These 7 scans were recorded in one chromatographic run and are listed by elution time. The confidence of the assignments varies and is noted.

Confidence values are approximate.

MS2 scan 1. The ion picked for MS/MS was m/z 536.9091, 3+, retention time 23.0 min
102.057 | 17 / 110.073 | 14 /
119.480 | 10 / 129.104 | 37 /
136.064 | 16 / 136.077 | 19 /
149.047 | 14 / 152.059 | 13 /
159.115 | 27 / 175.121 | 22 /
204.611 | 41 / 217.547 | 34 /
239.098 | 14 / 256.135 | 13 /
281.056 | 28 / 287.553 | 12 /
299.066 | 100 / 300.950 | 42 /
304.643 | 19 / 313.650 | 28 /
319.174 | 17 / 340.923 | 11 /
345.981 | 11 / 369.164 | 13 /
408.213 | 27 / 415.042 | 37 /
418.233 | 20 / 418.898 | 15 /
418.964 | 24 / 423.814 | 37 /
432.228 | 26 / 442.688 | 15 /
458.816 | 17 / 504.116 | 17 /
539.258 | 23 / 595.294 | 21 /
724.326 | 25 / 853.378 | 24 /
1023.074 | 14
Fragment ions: 175.121 -> y1+ +R | 432.228 -> y3+ +QE | 595.294 -> y4+ +Y | 724.326 -> y5+ +E | 853.378 -> y6+ +E | 408.213 -> b3+ +RHN | 204.611 -> b3++ | 539.258 -> b4+ +M | 313.650 -> b5++ +S | 442.688 -> b7++ +EE | 304.643 -> b5-H2O++ | 369.164 -> b6-H2O++ | 102.057 -> Imm-E | 110.073 -> Imm-H | 136.077 -> Imm-Y
Putative peptide: RHNMSEEEYQER via the M+1 peak
Assignment confidence: 99%
Other contenders: none found
Intensity explained: 37%; Protein match: tRNA uridine(34) hydroxylase (ybfQ, A0A1D2JTH6)

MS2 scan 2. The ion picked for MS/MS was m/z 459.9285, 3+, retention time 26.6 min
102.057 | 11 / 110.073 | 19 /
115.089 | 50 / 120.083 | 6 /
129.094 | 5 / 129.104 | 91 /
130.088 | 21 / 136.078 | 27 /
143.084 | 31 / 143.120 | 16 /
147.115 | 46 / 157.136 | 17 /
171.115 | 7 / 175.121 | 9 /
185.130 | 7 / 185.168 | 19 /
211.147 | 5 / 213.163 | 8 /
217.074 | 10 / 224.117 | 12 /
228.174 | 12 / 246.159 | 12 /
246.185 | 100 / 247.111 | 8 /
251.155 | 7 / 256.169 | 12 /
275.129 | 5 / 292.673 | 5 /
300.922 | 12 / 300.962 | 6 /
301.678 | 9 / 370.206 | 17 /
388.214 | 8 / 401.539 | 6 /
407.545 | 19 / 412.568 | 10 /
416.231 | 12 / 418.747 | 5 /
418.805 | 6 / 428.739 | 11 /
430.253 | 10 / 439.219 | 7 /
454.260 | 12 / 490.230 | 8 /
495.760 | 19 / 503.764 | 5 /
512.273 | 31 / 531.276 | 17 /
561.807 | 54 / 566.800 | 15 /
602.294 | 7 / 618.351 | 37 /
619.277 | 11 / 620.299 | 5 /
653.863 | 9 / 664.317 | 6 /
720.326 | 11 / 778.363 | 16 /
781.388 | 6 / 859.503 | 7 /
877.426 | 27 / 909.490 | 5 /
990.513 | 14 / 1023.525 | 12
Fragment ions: 147.115 -> y1+ +K | 246.185 -> y2+ +V | 781.388 -> y7+ | 909.490 -> y8+ +K | 1023.525 -> y9+ +N | 512.273 -> y9++ | 561.807 -> y10++ +V | 618.351 -> y11++ +I | 412.568 -> y11+++ | 653.863 -> y12++ +A | 143.084 -> b2+ +AA | 256.169 -> b3+ +I | 416.231 -> b8++ | 566.800 -> b11++ +SVD | 129.104 -> y1-H2O+ | 130.088 -> y1-NH3+ | 503.764 -> y9-NH3++ | 115.089 -> a2+ | 228.174 -> a3+ | 157.136 -> int AI-CO | 185.130 -> int AI | 185.168 -> int IV-CO | 213.163 -> int IV | 110.073 -> Imm-H
Putative peptide: AAIVNKD(-h2o)HSVDVK
Assignment confidence: 65%
Other contenders: AAIVNKDHSVD(-h2o)VK [10%]; AAIVNKDHS(-h2o)VDVK [10%]
The doubt is over which residue is modified.

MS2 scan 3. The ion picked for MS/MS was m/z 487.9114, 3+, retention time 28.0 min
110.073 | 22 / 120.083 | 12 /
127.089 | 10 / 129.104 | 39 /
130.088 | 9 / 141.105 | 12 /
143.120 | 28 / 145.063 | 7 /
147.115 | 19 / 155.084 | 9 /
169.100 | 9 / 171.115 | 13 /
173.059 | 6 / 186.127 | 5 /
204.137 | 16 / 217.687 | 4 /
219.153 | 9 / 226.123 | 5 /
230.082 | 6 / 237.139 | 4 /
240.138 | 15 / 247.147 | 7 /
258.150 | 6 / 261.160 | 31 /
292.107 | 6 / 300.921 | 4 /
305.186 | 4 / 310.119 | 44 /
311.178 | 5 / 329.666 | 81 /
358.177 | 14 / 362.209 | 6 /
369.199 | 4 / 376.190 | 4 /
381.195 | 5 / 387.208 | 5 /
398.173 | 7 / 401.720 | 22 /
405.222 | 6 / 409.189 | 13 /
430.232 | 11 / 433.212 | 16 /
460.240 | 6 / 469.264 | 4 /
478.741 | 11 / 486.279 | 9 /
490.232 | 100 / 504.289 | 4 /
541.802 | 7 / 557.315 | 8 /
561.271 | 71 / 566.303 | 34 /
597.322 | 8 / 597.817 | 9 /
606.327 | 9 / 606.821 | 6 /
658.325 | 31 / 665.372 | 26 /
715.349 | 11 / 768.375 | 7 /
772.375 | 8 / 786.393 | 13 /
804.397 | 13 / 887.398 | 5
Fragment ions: 147.115 -> y1+ +K | 204.137 -> y2+ +G | 261.160 -> y3+ +G | 376.190 -> y4+ +D | 433.212 -> y5+ +G | 490.232 -> y6+ +G | 561.271 -> y7+ +A | 658.325 -> y8+ +P | 329.666 -> y8++ | 715.349 -> y9+ +G | 358.177 -> y9++ | 772.375 -> y10+ +G | 887.398 -> y11+ +N(deam) | 258.150 -> b2+ +EK | 405.222 -> b3+ +F | 504.289 -> b4+ +V | 804.397 -> b8+ | 129.104 -> y1-H2O+ | 130.088 -> y1-NH3+ | 186.127 -> y2-H2O+ | 240.138 -> b2-H2O+ | 387.208 -> b3-H2O+ | 486.279 -> b4-H2O+ | 557.315 -> b5-H2O+ | 786.393 -> b8-H2O+ | 127.089 -> int GP-CO | 141.105 -> int PA-CO | 143.120 -> int VA-CO | 145.063 -> int N(deam)G-CO | 155.084 -> int GP | 169.100 -> int PA | 171.115 -> int VA | 173.059 -> int N(deam)G | 219.153 -> int FV-CO | 226.123 -> int GPA | 230.082 -> int N(deam)GG | 247.147 -> int FV | 398.173 -> int PAGGD | 120.083 -> Imm-F
Putative peptide: EKFVAN(deam)GGPAGGDGGK
Assignment confidence: 98%
Other contenders: none found
Intensity explained: 71%

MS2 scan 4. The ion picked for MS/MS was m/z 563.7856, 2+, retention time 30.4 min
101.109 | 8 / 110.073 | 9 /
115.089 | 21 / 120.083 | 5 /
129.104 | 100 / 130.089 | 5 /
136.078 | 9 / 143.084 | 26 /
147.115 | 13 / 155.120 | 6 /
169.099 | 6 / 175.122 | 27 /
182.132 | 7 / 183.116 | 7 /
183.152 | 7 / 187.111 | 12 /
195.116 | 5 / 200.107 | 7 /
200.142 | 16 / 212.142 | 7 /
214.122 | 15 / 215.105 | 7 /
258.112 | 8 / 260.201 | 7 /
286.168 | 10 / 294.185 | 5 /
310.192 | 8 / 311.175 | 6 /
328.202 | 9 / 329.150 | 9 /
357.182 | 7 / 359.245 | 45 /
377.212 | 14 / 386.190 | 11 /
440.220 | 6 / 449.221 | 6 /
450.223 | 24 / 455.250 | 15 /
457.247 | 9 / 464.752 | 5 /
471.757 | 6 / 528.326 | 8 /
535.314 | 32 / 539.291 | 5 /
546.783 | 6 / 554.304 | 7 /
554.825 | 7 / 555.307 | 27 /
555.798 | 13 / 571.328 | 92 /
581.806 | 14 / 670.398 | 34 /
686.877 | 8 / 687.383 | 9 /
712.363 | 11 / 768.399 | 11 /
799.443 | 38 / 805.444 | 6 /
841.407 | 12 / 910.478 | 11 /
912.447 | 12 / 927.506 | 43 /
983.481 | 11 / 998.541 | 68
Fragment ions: 147.115 -> y1+ +K | 294.185 -> y2+ +F | 712.363 -> y6+ | 841.407 -> y7+ +E | 912.447 -> y8+ +A | 983.481 -> y9+ +A | 143.084 -> b2+ +AA | 214.122 -> b3+ +A | 129.104 -> y1-H2O+ | 130.089 -> y1-NH3+ | 115.089 -> a2+ | 101.109 -> Imm-K | 120.083 -> Imm-F
Putative peptide: AAAAETTSEFK via the M+1 peak
Assignment confidence: 90%
Other contenders: none found
Intensity explained: 24%

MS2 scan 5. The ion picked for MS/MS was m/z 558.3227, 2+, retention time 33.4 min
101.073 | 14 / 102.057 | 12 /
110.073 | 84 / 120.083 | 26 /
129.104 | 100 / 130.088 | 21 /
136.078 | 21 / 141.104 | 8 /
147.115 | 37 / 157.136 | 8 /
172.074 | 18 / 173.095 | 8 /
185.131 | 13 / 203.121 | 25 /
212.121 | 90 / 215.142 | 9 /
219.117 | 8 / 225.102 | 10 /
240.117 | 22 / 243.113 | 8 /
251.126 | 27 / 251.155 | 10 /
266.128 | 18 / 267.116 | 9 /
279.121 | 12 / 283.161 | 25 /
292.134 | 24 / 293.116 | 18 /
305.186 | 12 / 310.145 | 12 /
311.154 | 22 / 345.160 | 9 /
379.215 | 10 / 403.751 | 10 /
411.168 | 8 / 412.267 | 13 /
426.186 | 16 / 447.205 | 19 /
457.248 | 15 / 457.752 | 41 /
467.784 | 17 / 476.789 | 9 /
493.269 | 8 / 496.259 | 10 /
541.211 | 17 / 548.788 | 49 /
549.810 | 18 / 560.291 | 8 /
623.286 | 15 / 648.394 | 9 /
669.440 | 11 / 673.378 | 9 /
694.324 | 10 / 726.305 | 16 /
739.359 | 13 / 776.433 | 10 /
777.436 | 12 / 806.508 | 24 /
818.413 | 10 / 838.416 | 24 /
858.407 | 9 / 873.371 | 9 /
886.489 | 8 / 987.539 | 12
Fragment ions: 310.145 -> y2+ +QY | 447.205 -> y3+ +H | 560.291 -> y4+ +L | 673.378 -> y5+ +I | 886.489 -> y7+ +NV | 987.539 -> y8+ +T | 669.440 -> b6+ | 806.508 -> b7+ +H | 403.751 -> b7++ | 467.784 -> b8++ +Q | 292.134 -> y2-H2O+ | 293.116 -> y2-NH3+ | 549.810 -> precursor-NH3++ | 379.215 -> int LHQ | 101.073 -> Imm-Q | 110.073 -> Imm-H | 136.078 -> Imm-Y
Putative peptide: KTNVILHQY
Assignment confidence: 98%
Other contenders: none found
Intensity explained: 26%; Protein match: Large ribosomal subunit protein bL25 (ctc, A0A1D2L6R4)

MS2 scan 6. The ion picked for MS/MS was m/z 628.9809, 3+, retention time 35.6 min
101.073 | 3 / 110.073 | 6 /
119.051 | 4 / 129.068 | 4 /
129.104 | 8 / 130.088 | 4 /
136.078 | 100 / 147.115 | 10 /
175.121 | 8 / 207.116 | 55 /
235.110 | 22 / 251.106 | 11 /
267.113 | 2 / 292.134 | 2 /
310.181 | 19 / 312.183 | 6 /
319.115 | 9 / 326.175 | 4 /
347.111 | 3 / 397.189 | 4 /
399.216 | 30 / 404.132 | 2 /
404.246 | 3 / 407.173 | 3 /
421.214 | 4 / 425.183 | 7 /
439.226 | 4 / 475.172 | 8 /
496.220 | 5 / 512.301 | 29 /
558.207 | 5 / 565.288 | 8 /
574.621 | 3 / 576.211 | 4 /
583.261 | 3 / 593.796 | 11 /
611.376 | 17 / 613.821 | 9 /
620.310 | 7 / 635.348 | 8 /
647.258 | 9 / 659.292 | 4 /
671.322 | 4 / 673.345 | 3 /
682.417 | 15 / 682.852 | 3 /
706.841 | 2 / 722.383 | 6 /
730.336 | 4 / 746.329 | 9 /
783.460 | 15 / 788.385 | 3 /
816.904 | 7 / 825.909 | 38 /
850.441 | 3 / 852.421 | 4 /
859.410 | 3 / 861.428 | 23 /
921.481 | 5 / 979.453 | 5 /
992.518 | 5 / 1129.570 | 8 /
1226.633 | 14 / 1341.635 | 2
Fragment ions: 147.115 -> y1+ +K | 310.181 -> y2+ +Y | 439.226 -> y3+ +E | 635.348 -> y5+ +PV | 722.383 -> y6+ +S | 850.441 -> y7+ +Q | 921.481 -> y8+ +A | 992.518 -> y9+ +A | 1129.570 -> y10+ +H | 565.288 -> y10++ | 1226.633 -> y11+ +P | 613.821 -> y11++ | 825.909 -> y15++ | 861.428 -> y16++ +A | 574.621 -> y16+++ | 235.110 -> b2+ +YA | 292.134 -> b3+ +G | 659.292 -> b6+ +TEH | 129.104 -> y1-H2O+ | 130.088 -> y1-NH3+ | 421.214 -> y3-H2O+ | 673.345 -> y12-H2O++ | 788.385 -> y14-H2O++ | 816.904 -> y15-H2O++ | 852.421 -> y16-H2O++ | 207.116 -> a2+ | 129.068 -> int AG | 267.113 -> int EH | 326.175 -> int PVE | 425.183 -> int GTEH | 101.073 -> Imm-Q | 110.073 -> Imm-H | 136.078 -> Imm-Y
Putative peptide: YAGTEHPHAAQSPVEYK
Assignment confidence: 99%
Other contenders: none found
Intensity explained: 63%; Protein match: Large ribosomal subunit protein uL13 (rplM, A0A1D2KUI6)

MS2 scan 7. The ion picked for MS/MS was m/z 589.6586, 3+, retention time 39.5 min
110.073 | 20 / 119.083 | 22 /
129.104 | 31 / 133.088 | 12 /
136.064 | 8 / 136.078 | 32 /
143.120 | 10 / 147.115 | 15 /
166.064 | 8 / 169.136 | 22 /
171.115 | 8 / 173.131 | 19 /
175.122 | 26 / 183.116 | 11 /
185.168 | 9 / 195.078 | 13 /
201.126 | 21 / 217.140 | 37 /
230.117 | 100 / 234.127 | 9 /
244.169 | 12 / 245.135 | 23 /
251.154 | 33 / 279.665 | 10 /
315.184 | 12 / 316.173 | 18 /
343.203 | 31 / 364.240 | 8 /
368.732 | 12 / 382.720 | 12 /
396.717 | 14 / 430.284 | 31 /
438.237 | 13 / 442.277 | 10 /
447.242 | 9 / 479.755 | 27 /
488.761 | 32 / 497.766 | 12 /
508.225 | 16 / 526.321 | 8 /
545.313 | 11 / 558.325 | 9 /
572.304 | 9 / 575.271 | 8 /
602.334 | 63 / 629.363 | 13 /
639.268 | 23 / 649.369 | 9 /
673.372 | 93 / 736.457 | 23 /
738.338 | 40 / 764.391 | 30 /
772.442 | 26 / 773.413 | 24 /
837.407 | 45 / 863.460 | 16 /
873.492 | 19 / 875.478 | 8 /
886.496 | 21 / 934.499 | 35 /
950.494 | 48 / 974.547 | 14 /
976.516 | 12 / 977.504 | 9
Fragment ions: 175.122 -> y1+ +R | 430.284 -> y4+ +AIA | 545.313 -> y5+ +D | 602.334 -> y6+ +G | 673.372 -> y7+ +A | 772.442 -> y8+ +V | 873.492 -> y9+ +T | 974.547 -> y10+ +T | 251.154 -> b2+ +LH | 364.240 -> b3+ +I | 558.325 -> b5+ +GH | 279.665 -> b5++ | 629.363 -> b6+ +A | 315.184 -> b6++ | 396.717 -> b7++ +Y | 447.242 -> b8++ +T | 497.766 -> b9++ +T | 438.237 -> b8-H2O++ | 976.516 -> b9-H2O+ | 488.761 -> b9-H2O++ | 110.073 -> Imm-H | 136.078 -> Imm-Y
Putative peptide: LHIGHAYTTVAGDAIAR via the M+1 peak
Assignment confidence: 99%
Other contenders: none found
Intensity explained: 37%; Protein match: Methionine--tRNA ligase (metS, A0A1D2KGM5)

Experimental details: Sample details: material: bacterial cells; medium: meat simulation medium; time: exponential growth phase. Digestion: trypsin. Acquired on Q Exactive HF-X with HCD.